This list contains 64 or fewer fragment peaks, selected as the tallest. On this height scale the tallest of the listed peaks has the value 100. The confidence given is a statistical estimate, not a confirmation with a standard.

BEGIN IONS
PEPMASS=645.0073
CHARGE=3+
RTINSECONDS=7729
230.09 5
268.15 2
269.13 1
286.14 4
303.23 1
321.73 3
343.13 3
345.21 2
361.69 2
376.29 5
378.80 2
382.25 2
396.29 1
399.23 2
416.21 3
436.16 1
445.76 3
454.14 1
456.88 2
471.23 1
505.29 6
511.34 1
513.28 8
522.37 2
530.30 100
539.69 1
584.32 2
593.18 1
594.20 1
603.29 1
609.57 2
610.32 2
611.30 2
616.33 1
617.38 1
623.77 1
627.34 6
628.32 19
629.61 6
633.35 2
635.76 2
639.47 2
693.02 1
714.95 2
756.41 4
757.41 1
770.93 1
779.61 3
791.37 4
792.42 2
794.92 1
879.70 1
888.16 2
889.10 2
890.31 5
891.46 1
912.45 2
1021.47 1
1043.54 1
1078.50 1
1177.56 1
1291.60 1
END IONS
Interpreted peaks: y12+++ at 530.30, b3 at 513.28, y2 at 505.29, b6 at 890.31, y1 at 376.29, b5 at 791.37, y4 at 756.41, b12++ at 779.61, b6++ at 445.76, b2 at 416.21, y3++ at 321.73, y6++ at 456.88, y7++ at 522.37, b2-NH3 at 399.23, b5 isotope at 792.42, b6 isotope at 891.46, y4 isotope at 757.41, y7 at 1043.54
First choice: [+229.1629]-DAPMFVMGVNHEK[+229.1629]
Probability: 0.99
Mods: a TMT 6/10/11-plex tag on the N-terminus and a TMT 6/10/11-plex tag on K13
Formula: C80[13C]8H139N19[15N]2O23S2
Precursor error: -0.1 ppm
Explained intensity: 61%
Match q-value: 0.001

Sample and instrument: Sample: Mus musculus. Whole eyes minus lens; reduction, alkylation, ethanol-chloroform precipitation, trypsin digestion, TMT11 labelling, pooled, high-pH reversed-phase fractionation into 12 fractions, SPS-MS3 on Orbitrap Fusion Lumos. The digestion used trypsin. The instrument in this experiment was Orbitrap Fusion Lumos; ions were fragmented by CID. Fragment m/z values are accurate only to about 0.5.